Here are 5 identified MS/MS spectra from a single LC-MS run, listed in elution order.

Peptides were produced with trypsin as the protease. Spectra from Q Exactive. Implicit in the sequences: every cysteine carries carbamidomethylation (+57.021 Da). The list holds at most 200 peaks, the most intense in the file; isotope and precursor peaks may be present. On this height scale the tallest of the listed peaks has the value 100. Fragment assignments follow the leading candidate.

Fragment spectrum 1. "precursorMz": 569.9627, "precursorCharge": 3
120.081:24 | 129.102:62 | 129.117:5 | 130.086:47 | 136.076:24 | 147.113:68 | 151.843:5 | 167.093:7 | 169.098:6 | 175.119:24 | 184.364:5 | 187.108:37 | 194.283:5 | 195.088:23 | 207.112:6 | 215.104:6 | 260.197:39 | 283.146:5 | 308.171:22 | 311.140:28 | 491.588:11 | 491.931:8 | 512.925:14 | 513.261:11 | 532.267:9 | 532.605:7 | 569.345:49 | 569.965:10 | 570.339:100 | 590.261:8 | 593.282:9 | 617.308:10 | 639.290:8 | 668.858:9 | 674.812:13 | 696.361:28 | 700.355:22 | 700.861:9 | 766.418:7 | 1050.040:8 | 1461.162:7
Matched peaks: y1 147.113, y1-H2O 129.102, y1-NH3 130.086, y2 260.197, immonium F 120.081, immonium Y 136.076, internal GH 195.088, b3 308.171, y11++ 700.355, y12+++ 512.925, b11++ 674.812, y12+++ isotope 513.261, b10++ 593.282, y11++ isotope 700.861, y6 766.418, internal GH-CO 167.093
Leading candidate: IGHSFENRPM[+15.9949]YVLK at M+1
How sure: 90%
Modified residues: oxidation on M10
Formula: C77H119N21O21S
Calculated mass: 1705.8610 Da

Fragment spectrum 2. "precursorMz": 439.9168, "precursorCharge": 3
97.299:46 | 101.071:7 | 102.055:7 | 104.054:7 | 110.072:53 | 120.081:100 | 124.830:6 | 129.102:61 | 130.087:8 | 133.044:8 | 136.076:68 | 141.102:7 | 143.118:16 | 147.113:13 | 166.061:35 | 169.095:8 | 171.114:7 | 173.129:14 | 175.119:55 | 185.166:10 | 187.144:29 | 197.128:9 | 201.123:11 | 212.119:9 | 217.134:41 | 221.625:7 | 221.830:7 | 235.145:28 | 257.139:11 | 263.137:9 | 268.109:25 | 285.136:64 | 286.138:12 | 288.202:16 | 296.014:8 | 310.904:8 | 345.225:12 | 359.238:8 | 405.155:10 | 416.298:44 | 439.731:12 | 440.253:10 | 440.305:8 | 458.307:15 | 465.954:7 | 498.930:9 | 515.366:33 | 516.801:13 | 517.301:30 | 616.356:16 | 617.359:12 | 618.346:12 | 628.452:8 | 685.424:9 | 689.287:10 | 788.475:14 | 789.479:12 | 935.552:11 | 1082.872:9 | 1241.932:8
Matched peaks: immonium F 120.081, b2 285.136, y1-H2O 129.102, immonium H 110.072, y3 416.298, y4 515.366, y8++ isotope 517.301, y6 788.475, y8++ 516.801, y1 147.113, b2 isotope 286.138, y6 isotope 789.479, a2 257.139, y7 935.552, b5 689.287, y1-NH3 130.087, y5 628.452, immonium C(cam) 133.044
Leading candidate: FHPFCLVLRK at M+1
How sure: 99%
Modified residues: only the fixed ones
Formula: C63H97N17O12S
Calculated mass: 1315.7223 Da

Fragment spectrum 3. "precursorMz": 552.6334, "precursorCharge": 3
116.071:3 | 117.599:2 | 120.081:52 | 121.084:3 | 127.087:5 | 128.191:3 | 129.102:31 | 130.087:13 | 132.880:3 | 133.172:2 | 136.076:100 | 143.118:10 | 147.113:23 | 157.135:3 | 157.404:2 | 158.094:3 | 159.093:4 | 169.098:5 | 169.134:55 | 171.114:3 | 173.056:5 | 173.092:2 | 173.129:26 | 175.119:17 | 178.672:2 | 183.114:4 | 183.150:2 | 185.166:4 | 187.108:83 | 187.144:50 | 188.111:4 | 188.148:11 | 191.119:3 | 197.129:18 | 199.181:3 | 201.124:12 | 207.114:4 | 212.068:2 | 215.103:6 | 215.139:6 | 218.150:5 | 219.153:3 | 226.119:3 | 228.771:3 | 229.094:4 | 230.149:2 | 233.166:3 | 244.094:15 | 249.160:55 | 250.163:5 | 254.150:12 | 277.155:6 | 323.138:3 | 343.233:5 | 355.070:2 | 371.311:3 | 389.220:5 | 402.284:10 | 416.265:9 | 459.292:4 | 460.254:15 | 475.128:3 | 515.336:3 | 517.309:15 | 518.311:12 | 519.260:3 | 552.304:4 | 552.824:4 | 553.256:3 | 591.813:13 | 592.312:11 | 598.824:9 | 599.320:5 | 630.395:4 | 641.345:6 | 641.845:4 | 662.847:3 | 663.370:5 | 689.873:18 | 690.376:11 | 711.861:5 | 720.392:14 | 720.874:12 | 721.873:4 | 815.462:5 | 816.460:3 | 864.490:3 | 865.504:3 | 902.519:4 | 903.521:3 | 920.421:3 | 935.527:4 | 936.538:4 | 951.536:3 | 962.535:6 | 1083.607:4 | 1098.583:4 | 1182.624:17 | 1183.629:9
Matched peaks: immonium Y 136.076, a2 249.160, immonium F 120.081, y1-H2O 129.102, y1 147.113, y12++ 689.873, y10 1182.624, y12+++ 460.254, y10++ 591.813, y1-NH3 130.087, internal PVG 254.150, y10++ isotope 592.312, y12++ isotope 690.376, y10 isotope 1183.629, y11++ 641.345, y8 962.535, b2 277.155, y7 815.462, a2 isotope 250.163, y3 343.233, parent+++ 552.304, y11++ isotope 641.845, y7 isotope 816.460, immonium F isotope 121.084
Leading candidate: IYPVGYFTKENPVK at M+1
How sure: 99%
Modified residues: none
Formula: C80H119N17O21
Calculated mass: 1653.8766 Da

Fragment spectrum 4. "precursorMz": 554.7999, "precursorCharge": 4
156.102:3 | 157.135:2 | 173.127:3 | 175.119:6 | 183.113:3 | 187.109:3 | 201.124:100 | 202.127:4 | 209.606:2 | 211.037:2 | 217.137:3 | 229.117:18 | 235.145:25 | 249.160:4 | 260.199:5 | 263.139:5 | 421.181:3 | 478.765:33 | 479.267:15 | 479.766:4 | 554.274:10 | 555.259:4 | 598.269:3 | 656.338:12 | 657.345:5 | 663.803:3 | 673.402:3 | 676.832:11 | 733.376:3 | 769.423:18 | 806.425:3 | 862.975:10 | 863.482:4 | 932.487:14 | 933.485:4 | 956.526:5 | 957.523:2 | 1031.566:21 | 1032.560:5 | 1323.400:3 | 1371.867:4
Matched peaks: a2 201.124, y8++ 478.765, internal VY-CO 235.145, b2 229.117, y8++ isotope 479.267, y15++ 862.975, y8 956.526, internal VY 263.139, y2 260.199, y15++ isotope 863.482, a2 isotope 202.127, y8++ 2nd isotope 479.766, internal PGEH 421.181, y5 673.402, y14++ 806.425, y8 isotope 957.523
Leading candidate: DIVYIGLRDVDPGEHYILK at M+1
How sure: 90%
Modified residues: none
Formula: C102H159N25O30
Calculated mass: 2214.1685 Da

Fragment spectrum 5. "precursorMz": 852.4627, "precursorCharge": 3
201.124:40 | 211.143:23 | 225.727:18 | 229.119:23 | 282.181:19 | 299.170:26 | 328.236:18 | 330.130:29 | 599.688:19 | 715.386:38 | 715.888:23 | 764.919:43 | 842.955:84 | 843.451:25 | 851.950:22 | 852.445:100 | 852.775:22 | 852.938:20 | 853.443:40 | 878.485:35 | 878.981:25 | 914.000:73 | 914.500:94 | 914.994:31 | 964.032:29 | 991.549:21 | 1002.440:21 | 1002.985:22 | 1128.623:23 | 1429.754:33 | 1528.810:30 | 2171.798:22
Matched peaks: y18++ isotope 914.500, y16++ 842.955, y18++ 914.000, y14++ 764.919, b2 201.124, y13++ 715.386, y17++ 878.485, y13 1429.754, y18++ 2nd isotope 914.994, y14 1528.810, internal EEA 330.130, internal VAAG 299.170, y17++ isotope 878.981, y16++ isotope 843.451, y13++ isotope 715.888, internal VE 229.119, b3-H2O 282.181
Leading candidate: LSVEEAVAAGVVGGEIQEKLLSAER at M+1
How sure: 90%
Modified residues: none
Formula: C110H188N30O39
Calculated mass: 2553.3650 Da